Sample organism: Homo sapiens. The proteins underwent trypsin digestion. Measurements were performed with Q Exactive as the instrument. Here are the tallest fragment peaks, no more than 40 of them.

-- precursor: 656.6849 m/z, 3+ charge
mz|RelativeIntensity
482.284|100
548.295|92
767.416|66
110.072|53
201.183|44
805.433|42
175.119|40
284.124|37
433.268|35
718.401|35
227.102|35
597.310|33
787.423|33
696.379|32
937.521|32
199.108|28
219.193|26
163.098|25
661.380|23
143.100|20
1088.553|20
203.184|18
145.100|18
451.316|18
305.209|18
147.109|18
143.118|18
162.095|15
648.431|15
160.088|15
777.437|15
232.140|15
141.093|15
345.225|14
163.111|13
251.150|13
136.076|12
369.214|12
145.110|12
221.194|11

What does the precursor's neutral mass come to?
1967.033 Da = 3 × (m/z − 1.00728).

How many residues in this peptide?
A total of 16 residues.

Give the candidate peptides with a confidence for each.
[iTRAQ8plex]-QDLGSPEGIAVDHLGR [99%]

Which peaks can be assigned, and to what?
175.12: y1, 232.14: y2, 345.23: y3, 482.28: y4, 597.31: y5, 696.38: y6, 767.42: y7, 937.52: y9, 433.27: b1, 548.30: b2, 661.38: b3, 718.40: b4, 805.43: b5, 1088.55: b8, 787.42: b5-H2O, 777.44: a5, 199.11: internal PE-CO, 227.10: internal PE, 251.15: internal HL, 284.12: internal PEG, 110.07: H immonium

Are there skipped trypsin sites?
None were missed.